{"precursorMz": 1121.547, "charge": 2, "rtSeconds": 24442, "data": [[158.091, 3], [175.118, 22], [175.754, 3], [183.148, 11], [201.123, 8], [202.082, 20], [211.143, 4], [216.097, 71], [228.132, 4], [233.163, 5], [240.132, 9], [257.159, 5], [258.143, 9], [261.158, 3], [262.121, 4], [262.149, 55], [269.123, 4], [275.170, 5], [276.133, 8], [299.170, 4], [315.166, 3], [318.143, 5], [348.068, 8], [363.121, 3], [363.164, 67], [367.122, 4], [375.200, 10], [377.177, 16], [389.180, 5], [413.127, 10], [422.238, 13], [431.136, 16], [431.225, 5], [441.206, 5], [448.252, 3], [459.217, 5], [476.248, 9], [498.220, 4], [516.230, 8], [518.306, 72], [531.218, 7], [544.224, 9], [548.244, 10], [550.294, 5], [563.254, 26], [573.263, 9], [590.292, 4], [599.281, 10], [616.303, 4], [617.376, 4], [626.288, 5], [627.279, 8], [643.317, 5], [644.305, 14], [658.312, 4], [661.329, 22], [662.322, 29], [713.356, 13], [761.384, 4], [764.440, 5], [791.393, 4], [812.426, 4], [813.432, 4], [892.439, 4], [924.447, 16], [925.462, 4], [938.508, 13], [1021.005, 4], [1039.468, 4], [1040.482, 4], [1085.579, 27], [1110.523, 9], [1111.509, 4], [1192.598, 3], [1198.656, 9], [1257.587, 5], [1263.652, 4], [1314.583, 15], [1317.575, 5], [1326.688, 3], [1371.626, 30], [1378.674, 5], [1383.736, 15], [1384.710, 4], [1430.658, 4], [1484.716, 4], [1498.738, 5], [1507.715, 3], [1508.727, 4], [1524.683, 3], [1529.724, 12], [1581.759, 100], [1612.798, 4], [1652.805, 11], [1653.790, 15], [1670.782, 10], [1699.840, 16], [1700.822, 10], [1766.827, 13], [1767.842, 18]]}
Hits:
- TNFINAPIGGFADYVVWDSR [99%]
Monoisotopic mass: 2241.0855 Da
Intensity explained: 54%
Stretches of unproven order: T1-N2
Ion assignments: 158.091 = y1-NH3, 175.118 = y1, 183.148 = internal PI-CO, 211.143 = internal PI, 216.097 = b2, 228.132 = internal IN, 233.163 = internal FI-CO, 261.158 = internal FI, 262.149 = y2, 276.133 = internal GFA, 299.170 = internal INA, 363.164 = b3, 375.200 = internal NFI, 377.177 = y3, 448.252 = a4, 459.217 = b4-NH3, 476.248 = b4, 563.254 = y4, 573.263 = b5-NH3, 590.292 = b5, 643.317 = b6-H2O, 644.305 = b6-NH3, 661.329 = b6, 662.322 = y5, 761.384 = y6, 791.393 = y14^2+, 924.447 = y7, 1039.468 = y8, 1110.523 = y9, 1257.587 = y10, 1371.626 = y12, 1484.716 = y13, 1581.759 = y14, 1652.805 = y15, 1766.827 = y16, 1767.842 = y16 isotope

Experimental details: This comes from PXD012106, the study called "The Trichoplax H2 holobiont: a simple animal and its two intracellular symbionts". Sample from Trichoplax sp. H2. Digestion: trypsin. Recorded with HCD fragmentation (instrument: Q Exactive).